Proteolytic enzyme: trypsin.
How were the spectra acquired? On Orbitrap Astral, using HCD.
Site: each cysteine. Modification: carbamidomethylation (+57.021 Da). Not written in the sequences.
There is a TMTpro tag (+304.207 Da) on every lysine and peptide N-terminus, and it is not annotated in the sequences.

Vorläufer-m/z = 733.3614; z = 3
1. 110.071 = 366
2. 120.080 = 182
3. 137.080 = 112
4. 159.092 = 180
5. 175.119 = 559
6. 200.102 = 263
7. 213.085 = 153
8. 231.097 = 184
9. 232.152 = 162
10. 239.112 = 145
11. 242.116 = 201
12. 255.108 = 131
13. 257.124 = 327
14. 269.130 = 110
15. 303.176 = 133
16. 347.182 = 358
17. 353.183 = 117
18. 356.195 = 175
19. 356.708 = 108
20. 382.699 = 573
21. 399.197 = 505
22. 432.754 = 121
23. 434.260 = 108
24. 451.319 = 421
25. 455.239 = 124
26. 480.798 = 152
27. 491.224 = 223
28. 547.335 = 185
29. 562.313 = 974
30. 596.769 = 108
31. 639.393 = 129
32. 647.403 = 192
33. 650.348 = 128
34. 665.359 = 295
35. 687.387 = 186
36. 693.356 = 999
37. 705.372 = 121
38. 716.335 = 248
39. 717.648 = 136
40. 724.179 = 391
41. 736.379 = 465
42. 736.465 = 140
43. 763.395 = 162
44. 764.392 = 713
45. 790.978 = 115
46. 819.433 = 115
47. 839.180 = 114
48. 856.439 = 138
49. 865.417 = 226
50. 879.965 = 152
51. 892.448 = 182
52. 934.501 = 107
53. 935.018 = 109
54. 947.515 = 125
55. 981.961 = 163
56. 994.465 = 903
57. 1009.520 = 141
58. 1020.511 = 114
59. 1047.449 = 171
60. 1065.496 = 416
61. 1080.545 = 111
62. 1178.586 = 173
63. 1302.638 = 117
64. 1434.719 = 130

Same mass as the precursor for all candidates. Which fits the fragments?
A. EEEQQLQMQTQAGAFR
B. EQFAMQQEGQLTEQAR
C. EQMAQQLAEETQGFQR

EQMAQQLAEETQGFQR, listed as C. Matched b and y fragment ions: 2 for A, 3 for B and 14 for C.

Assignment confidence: high
Fragment annotation: [(175.119, "y1"), (303.176, "y2"), (736.379, "y6"), (865.417, "y7"), (994.465, "y8"), (1065.496, "y9"), (1178.586, "y10"), (1434.719, "y12"), (434.260, "b1"), (562.313, "b2"), (693.356, "b3"), (764.392, "b4"), (892.448, "b5"), (1020.511, "b6"), (665.359, "a3"), (200.102, "int(AQ)"), (213.085, "int(ET-H2O)"), (231.097, "int(ET)"), (257.124, "int(QQ)"), (120.080, "F immonium")]